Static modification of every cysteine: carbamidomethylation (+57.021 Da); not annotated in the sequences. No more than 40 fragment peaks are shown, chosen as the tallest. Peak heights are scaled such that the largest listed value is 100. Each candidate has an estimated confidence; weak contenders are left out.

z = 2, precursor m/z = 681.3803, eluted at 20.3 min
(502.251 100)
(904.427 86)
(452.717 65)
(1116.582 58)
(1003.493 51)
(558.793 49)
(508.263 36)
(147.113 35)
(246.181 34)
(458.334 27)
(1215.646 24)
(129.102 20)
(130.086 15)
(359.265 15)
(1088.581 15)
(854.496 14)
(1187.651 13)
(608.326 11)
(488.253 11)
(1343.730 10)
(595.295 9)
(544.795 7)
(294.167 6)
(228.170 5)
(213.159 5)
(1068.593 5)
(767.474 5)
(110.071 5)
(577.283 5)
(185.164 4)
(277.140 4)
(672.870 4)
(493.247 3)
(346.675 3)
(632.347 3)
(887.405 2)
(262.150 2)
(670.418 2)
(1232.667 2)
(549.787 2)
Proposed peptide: HRVDSPPDVLVK
Posterior probability: 99%
Also possible: none
Formula: C60H100N18O18
Calculated mass: 1360.7463 Da
Backbone bonds with an ion: 8 of 11
Species: Sordaria macrospora
Measured neutral mass: 1360.746 Da
Fragment annotation: 502.251 -> b9++, 904.427 -> b8, 452.717 -> b8++, 1116.582 -> b10, 1003.493 -> b9, 558.793 -> b10++, 508.263 -> b4, 147.113 -> y1, 246.181 -> y2, 458.334 -> y4, 1215.646 -> b11, 129.102 -> y1-H2O, 130.086 -> y1-NH3, 359.265 -> y3, 1088.581 -> a10, 854.496 -> y8, 1187.651 -> a11, 608.326 -> b11++, 595.295 -> b5, 294.167 -> b2, 228.170 -> y2-H2O, 213.159 -> int. VL, 1068.593 -> y10, 110.071 -> imm H, 577.283 -> b5-H2O, 185.164 -> int. VL-CO, 277.140 -> b2-NH3, 672.870 -> p-NH3++, 493.247 -> b9-H2O++, 346.675 -> b6++, 887.405 -> b8-NH3, 670.418 -> y6, 549.787 -> b10-H2O++

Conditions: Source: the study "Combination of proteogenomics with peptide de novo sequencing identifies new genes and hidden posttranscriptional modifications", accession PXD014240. Sampled organism(s): Sordaria macrospora. enzyme=trypsin.